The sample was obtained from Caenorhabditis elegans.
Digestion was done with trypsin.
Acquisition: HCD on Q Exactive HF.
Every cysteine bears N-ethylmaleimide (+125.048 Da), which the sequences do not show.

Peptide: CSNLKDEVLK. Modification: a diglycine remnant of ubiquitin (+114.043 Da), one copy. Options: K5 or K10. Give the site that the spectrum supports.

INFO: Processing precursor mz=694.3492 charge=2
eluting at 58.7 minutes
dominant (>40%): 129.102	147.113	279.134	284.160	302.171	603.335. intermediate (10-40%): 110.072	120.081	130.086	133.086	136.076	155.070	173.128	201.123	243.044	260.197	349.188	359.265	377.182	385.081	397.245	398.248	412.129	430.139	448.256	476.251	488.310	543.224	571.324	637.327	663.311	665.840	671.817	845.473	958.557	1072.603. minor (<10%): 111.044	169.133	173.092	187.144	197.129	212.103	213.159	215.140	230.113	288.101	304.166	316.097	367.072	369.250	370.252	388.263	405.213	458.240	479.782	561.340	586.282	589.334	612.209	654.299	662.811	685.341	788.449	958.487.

The site that agrees with y1 at 147.113, y5++ at 302.171 and y5 at 603.335 is K5 and not K10. Result: site K5, CSNLK[GG]DEVLK.

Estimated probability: 0.99
Peak assignments: y1 = 147.11, y5++ = 302.17, y5 = 603.34, y1-H2O = 129.10, y2 = 260.20, y6 = 845.47, b4 = 543.22, y1-NH3 = 130.09, b3 = 430.14, y4 = 488.31, y8 = 1072.60, y7 = 958.56, y3 = 359.27, b3-H2O = 412.13, b2 = 316.10, p-H2O++ = 685.34, int(K[GG]DEV) = 586.28, y7++ = 479.78, a2 = 288.10